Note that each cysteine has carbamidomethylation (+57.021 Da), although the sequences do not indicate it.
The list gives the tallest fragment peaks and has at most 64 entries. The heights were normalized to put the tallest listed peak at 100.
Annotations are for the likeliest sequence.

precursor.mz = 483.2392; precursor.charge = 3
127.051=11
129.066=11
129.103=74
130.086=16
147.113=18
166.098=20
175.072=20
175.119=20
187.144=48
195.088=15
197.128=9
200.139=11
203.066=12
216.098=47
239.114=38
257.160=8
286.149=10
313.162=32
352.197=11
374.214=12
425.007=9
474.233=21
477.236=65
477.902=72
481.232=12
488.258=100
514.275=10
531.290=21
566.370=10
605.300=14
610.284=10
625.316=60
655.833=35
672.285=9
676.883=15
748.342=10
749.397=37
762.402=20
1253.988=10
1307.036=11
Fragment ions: {"175.12": "y1", "239.11": "b2", "286.15": "y2-NH3", "313.16": "y5^2", "352.20": "b3", "374.21": "y3", "477.24": "prec-H2O^3", "488.26": "y4", "605.30": "y10^2", "610.28": "b5", "625.32": "y5"}
Best match: HTIEENVHNAQR - 99%
PTMs: none; Elemental formula: C59H94N22O21; Explained intensity: 37%; Cleavages seen: 7 of 11; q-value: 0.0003; Source protein: Uncharacterized protein (DDB_G0289693, Q54H57); Position in protein: 59-70; Taxon: Dictyostelium discoideum; Order not shown by the fragments: H1-T2, N6-V7, A10-Q11

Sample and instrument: The sample derives from Dictyostelium discoideum. Anti-FOS antibody bead immunoprecipitation from CHAPS lysate, elution with methylfucoside in urea, reduction, alkylation, LysC/trypsin digestion, C18 cleanup; nanoLC 75 min gradient, Q Exactive Plus, stepped HCD, top 20. Conditions of this sample: strain: AX3; genotype: wild type; treatment: immunoprecipitation with anti-O-Ser-fucose antibody; extract: anti-FOS immunoprecipitate. Digest: trypsin. Recorded with HCD fragmentation (instrument: Q Exactive Plus).